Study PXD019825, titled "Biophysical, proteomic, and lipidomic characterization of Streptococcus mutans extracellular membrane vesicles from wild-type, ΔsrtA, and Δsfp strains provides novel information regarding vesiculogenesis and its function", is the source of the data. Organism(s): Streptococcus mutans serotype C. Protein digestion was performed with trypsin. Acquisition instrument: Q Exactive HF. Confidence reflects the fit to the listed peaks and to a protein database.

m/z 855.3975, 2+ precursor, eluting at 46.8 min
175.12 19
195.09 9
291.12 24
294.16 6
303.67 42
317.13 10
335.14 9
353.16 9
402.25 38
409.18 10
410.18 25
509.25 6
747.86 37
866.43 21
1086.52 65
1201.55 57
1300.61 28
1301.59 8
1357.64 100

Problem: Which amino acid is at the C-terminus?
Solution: Arginine, i.e. R.

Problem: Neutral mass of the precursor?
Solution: Subtract 1.00728 from the m/z and multiply the result by 2: 1708.780 Da.

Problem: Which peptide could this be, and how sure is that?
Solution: NTHGVDGYSYVDLNR (prob. 0.99)

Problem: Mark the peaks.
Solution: 175.12 y1+; 402.25 y3+; 866.43 y7+; 1086.52 y9+; 1201.55 y10+; 1300.61 y11+; 1357.64 y12+; 747.86 y13++; 353.16 b3+; 410.18 b4+; 509.25 b5+; 335.14 b3-H2O+; 195.09 internal-HG; 294.16 internal-HGV; 409.18 internal-HGVD